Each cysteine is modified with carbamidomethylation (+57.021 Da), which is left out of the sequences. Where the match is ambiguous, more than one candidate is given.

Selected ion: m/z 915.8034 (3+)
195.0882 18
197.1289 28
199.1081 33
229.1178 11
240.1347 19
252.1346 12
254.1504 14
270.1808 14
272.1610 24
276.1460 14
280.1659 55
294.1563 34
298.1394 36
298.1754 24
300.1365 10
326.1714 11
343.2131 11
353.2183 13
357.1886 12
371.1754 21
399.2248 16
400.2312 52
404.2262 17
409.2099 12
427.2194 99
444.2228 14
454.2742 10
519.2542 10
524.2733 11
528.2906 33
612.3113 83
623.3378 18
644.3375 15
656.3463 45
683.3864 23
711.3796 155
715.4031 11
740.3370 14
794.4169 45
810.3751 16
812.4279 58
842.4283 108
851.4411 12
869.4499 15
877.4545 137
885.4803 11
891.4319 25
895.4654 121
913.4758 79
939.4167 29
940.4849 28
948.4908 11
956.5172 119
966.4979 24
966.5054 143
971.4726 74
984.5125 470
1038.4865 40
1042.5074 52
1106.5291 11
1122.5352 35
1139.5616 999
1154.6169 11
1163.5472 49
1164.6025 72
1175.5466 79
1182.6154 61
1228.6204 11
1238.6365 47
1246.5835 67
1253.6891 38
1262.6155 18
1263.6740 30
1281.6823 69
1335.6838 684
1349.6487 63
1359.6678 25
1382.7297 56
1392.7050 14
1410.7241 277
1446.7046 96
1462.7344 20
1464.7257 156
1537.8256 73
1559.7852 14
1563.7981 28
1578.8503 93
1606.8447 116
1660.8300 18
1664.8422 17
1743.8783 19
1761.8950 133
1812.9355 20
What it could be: {"RAESPAVTTAPTVEPVPAEWQQGPAR": 0.99}
PTMs: none | Monoisotopic mass: 2744.3882 Da | Explained intensity: 81% | Backbone bonds with an ion: 20 of 25 | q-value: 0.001 | Measured neutral mass: 2744.388 Da
Assignments: internal PV at 197.1289, internal PT at 199.1081, internal VE at 229.1178, internal AVT-18 at 254.1504, internal AVT at 272.1610, internal PTV-18 at 280.1659, internal PAE at 298.1394, internal PTV at 298.1754, internal VEP at 326.1714, y3 at 343.2131, b3 at 357.1886, y4 at 400.2312, internal PTVE at 427.2194, b4 at 444.2228, internal PTVEP at 524.2733, y5 at 528.2906, b6 at 612.3113, internal PTVEPV at 623.3378, y6 at 656.3463, a7 at 683.3864, b7 at 711.3796, internal PAEWQQ at 740.3370, b8-18 at 794.4169, b8 at 812.4279, y7 at 842.4283, a9 at 885.4803, b9-18 at 895.4654, b9 at 913.4758, a10 at 956.5172, b10-18 at 966.4979, y8 at 971.4726, b10 at 984.5125, y9 at 1042.5074, y10-17 at 1122.5352, y10 at 1139.5616, a12 at 1154.6169, b12-18 at 1164.6025, b12 at 1182.6154, y11 at 1238.6365, a13 at 1253.6891, b13-18 at 1263.6740, b13 at 1281.6823, y12 at 1335.6838, a14 at 1382.7297, b14-18 at 1392.7050, b14 at 1410.7241, y13-18 at 1446.7046, y13 at 1464.7257, y14 at 1563.7981, a16 at 1578.8503, b16 at 1606.8447, y15 at 1664.8422, y16-18 at 1743.8783, y16 at 1761.8950

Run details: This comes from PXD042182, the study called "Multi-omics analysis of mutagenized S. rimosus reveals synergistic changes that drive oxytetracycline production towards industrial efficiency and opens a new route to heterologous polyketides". The sample is from Streptomyces rimosus subsp. rimosus. Experimental condition: material: cells. Digestion was done with trypsin. Recorded on Q Exactive HF. Multiply charged fragments may be listed at their singly charged m/z, since the data were charge-deconvoluted.